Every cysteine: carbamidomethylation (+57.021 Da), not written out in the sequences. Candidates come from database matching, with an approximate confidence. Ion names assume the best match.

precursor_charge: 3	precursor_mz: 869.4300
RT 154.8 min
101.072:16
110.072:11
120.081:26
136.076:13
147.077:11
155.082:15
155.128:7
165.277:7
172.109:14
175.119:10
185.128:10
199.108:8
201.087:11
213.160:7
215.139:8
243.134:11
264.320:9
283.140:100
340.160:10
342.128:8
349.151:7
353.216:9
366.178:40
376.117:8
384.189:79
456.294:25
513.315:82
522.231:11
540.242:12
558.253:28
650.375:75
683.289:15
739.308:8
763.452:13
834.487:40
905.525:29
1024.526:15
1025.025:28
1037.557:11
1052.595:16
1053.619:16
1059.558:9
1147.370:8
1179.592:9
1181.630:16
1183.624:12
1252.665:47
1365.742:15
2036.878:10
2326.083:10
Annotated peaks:
y1 +R 175.119
y4 +PAL 456.294
y5 +G 513.315
y6 +H 650.375
y7 +L 763.452
y8 +A 834.487
y9 +A 905.525
y10 +F 1052.595
y11 +E 1181.630
y12 +A 1252.665
y13 +L 1365.742
y20++ 1025.025
b6 558.253
b6-H2O 540.242
a2 147.077
int PG 155.082
int AL 185.128
int TP 199.108
int AQ(deam) 201.087
int PGQ 283.140
imm Q 101.072
imm H 110.072
imm F 120.081
Likeliest peptide: SSPGQTPEEGAQ(deam)ALAEFAALHGPALR
Match confidence: 65%
Competing matches: SSPGQTPEEGAQALAEFAALHGPALR isolated at M+1 [20%]
A deamidated peptide is hard to tell from a heavier isotope of the unmodified one.
Species: Homo sapiens
Neutral mass: 2605.268 Da

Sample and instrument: In terms of species, the sample is from Homo sapiens. enzyme=trypsin. Tandem mass spectra were obtained by HCD.